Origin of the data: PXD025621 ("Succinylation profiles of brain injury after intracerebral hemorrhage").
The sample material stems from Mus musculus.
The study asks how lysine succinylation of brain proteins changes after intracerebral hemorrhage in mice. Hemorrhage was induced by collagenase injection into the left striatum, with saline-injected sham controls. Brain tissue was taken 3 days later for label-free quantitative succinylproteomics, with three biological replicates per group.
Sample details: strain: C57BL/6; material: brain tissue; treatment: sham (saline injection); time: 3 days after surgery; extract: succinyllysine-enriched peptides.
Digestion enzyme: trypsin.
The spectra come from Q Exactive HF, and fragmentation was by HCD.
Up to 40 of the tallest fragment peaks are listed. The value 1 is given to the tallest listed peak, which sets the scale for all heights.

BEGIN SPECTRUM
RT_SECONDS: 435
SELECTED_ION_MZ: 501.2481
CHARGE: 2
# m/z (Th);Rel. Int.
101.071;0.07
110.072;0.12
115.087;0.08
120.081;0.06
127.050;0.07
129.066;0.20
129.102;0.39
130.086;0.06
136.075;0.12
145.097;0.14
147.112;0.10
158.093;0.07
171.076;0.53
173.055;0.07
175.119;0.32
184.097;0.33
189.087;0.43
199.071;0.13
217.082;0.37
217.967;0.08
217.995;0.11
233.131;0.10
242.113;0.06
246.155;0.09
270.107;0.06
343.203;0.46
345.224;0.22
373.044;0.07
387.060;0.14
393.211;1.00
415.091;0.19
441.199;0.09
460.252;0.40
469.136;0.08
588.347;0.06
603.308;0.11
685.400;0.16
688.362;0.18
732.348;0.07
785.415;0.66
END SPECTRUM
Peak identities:
m/z 175.119: y1 +R
m/z 246.155: y2 +A
m/z 345.224: y3 +V
m/z 460.252: y4 +D
m/z 688.362: y5 +K[Succinyl]
m/z 785.415: y6 +P
m/z 393.211: y6++
m/z 217.082: b2 +TD
m/z 158.093: y1-NH3
m/z 199.071: b2-H2O
m/z 189.087: a2
m/z 441.199: DPK[Succinyl] internal
Match: TDPK[Succinyl]DVAR, probability 0.99
Mods: succinylation on K4
Mass error: -0.9 ppm
Share of listed intensity explained: 49%
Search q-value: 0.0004
Species: Mus musculus
Order taken from the database: T1-D2